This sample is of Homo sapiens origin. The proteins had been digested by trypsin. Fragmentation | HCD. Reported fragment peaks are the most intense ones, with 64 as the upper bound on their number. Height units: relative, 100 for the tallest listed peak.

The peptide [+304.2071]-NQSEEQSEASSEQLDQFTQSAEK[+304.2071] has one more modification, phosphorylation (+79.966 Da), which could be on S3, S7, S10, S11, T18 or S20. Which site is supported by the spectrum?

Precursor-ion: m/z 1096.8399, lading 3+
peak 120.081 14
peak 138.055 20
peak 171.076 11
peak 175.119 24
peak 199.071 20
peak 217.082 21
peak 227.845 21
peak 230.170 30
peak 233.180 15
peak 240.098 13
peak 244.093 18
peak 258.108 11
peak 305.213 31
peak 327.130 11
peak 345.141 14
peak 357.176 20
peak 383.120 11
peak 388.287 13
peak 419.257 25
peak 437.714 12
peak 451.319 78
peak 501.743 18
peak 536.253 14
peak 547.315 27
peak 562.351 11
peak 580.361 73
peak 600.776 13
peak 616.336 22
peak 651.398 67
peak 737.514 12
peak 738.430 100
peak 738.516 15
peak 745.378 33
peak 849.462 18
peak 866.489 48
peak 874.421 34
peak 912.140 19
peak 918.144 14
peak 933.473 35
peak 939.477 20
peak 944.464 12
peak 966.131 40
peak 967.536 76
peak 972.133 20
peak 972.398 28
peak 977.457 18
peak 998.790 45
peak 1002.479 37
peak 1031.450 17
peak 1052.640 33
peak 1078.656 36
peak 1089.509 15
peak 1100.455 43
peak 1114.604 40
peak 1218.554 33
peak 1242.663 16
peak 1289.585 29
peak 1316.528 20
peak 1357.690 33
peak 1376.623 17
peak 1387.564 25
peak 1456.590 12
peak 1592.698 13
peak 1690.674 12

b5 at 972.398 and b6 at 1100.455 will fit S3 but will not fit S7. With the modification on S3 there is a fit to b5 at 972.398, b6 at 1100.455 and b9 at 1387.564; with it on S10 there is not. b5 at 972.398, b6 at 1100.455 and b9 at 1387.564: consistent with S3, not with S11. The location is S3: [+304.2071]-NQS[+79.9663]EEQSEASSEQLDQFTQSAEK[+304.2071].

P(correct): 0.99
Fragment assignments: {"imm(F)": 120.081, "internal SE-H2O": 199.071, "internal SE": 217.082, "internal EQ-H2O": 240.098, "internal DQ": 244.093, "internal EQ": 258.108, "whole tag": 305.213, "internal EQS-H2O": 327.130, "internal EQS": 345.141, "internal QLD": 357.176, "b1": 419.257, "y1": 451.319, "b2": 547.315, "y2-H2O": 562.351, "y2": 580.361, "b3-H3PO4": 616.336, "y3": 651.398, "y4": 738.430, "b4-H3PO4": 745.378, "y5-NH3": 849.462, "y5": 866.489, "b5-H3PO4": 874.421, "y6": 967.536, "b5": 972.398, "b6-H3PO4": 1002.479, "b7-H3PO4": 1089.509, "b6": 1100.455, "y7": 1114.604, "b8-H3PO4": 1218.554, "y8": 1242.663, "b9-H3PO4": 1289.585, "b8": 1316.528, "y9": 1357.690, "b10-H3PO4": 1376.623, "b9": 1387.564, "b10-H2O": 1456.590, "b12-H3PO4": 1592.698, "b12": 1690.674}